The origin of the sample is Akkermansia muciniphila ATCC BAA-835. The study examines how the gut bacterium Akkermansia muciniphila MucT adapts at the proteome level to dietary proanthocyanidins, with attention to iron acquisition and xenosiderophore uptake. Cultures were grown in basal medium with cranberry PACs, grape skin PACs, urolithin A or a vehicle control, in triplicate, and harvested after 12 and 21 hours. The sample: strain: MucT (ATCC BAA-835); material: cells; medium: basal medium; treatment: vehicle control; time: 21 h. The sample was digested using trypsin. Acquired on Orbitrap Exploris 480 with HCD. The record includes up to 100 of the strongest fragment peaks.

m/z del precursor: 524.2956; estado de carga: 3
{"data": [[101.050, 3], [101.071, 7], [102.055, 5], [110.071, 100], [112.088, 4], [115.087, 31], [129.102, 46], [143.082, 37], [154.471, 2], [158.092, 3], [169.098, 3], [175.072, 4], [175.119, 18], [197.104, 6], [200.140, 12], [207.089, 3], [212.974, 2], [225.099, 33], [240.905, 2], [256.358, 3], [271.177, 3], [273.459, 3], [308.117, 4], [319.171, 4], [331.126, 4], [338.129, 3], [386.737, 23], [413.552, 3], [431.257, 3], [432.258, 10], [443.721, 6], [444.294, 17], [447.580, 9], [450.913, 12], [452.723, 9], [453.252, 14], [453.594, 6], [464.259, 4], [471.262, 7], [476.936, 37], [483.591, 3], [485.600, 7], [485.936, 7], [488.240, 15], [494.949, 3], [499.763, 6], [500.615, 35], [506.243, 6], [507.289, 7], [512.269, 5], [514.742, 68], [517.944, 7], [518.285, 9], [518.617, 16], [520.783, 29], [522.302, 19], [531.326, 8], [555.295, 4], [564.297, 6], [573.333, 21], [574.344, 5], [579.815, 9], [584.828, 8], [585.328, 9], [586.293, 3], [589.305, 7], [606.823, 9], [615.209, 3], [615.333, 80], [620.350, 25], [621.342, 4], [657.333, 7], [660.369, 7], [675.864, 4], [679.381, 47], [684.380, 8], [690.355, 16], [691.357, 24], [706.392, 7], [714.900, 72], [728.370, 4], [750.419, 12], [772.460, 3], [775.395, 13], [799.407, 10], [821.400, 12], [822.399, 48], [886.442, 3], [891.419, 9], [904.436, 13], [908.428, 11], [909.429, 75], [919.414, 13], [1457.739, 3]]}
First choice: AAAKADRDAKEGVIR (very high)
Formula: C65H115N23O22; Intensity explained: 39%; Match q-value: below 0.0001; Protein's organism: Akkermansia muciniphila; Order taken from the database: A9-K10, G12-I14
Explained peaks:
ion	m/z
E immonium	102.055
R-NH3 immonium	112.088
a2+	115.087
b2+	143.082
y1-NH3+	158.092
y1+	175.119
y2-NH3+	271.177
y7++	386.737
y4+	444.294
y13+++	476.936
y14+++	500.615
p-H2O+++	518.285
p-NH3+++	518.617
y9++	522.302
b11++	564.297
y5+	573.333
y10++	579.815
y11-NH3++	606.823
y11++	615.333
y12++	679.381
b7+	684.380
y13-NH3++	706.392
y13++	714.900
y14++	750.419
b8+	799.407
Likely co-fragmented peptide: HSMTGNVSGR, 2+, precursor 523.25. Ions: b2+ 225.099, y3+ 319.171, y6+ 589.305, y7+ 690.355, y9+ 908.428